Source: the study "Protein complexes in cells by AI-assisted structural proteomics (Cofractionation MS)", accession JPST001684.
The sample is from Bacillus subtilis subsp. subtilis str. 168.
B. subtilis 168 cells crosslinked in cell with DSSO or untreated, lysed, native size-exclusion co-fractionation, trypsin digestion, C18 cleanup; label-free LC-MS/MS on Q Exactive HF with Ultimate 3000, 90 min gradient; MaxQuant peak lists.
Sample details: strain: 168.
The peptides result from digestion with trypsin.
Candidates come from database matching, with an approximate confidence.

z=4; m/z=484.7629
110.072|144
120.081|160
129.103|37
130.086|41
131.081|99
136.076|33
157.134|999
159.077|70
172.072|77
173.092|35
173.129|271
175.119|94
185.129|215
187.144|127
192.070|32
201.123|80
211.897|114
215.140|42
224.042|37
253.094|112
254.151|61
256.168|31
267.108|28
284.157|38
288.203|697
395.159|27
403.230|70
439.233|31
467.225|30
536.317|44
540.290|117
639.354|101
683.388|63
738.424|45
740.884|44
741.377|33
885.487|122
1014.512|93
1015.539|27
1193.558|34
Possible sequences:
- AIASITLDHEFVVHDIR (0.99)
Precursor error: +0.6 ppm
Explained intensity: 81%
Bonds covered: 10 of 16
Organism: Bacillus subtilis
Fragment assignments:
110.072	imm(H)
120.081	imm(F)
131.081	internal-AS-CO
157.134	a2
159.077	internal-AS
173.129	internal-SI-CO
175.119	y1
185.129	b2
187.144	internal-IT-CO
201.123	internal-SI
215.140	internal-IT
253.094	internal-DH
256.168	b3
267.108	internal-HE
288.203	y2
403.230	y3
467.225	internal-TLDH
540.290	y4
639.354	y5
738.424	y6
740.884	y12++
885.487	y7